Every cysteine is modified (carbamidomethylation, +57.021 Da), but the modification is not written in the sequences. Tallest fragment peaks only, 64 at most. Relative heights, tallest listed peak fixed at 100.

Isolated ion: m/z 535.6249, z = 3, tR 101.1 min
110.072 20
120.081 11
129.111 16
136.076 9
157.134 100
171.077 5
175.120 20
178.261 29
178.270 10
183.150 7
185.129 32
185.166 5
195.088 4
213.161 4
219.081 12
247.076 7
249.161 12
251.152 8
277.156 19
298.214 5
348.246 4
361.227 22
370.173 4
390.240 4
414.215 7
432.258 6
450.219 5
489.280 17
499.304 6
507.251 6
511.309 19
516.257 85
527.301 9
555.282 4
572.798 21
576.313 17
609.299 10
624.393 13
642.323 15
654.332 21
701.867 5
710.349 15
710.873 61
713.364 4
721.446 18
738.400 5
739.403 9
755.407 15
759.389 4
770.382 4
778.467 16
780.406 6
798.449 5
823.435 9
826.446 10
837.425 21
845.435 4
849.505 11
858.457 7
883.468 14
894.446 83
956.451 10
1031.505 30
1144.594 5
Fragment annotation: 110.072 -> immonium H, 120.081 -> immonium F, 136.076 -> immonium Y, 157.134 -> a2, 175.120 -> y1, 185.129 -> b2, 195.088 -> int(HG), 249.161 -> int(LY-CO), 251.152 -> int(IH), 277.156 -> int(LY), 298.214 -> b3, 390.240 -> int(ILY), 414.215 -> int(YIH), 432.258 -> y4, 489.280 -> y5, 507.251 -> y11-H2O²⁺, 516.257 -> y11²⁺, 527.301 -> int(LYIH), 572.798 -> y12²⁺, 576.313 -> y6, 654.332 -> y13²⁺, 701.867 -> y14-H2O²⁺, 710.873 -> y14²⁺, 780.406 -> y8, 837.425 -> y9, 894.446 -> y10, 1031.505 -> y11, 1144.594 -> y12
ID: AILYIHGGGFSGGSIR
Confidence in the match: 99%
Runners-up: none close
Formula: C73H113N21O20
Mass error: +3.6 ppm
Intensity explained: 64%
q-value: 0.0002
Observed mass: 1603.853 Da

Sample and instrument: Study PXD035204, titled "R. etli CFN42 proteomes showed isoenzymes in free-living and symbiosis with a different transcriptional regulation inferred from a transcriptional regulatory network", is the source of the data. The sample was obtained from Rhizobium etli CFN 42. Sample details: strain: CFN42; material: bacteroids from root nodules; setting: symbiosis with Phaseolus vulgaris; time: 18 days post-inoculation. Cleavage enzyme: trypsin. The measurements used LTQ as the mass spectrometer and HCD for fragmentation.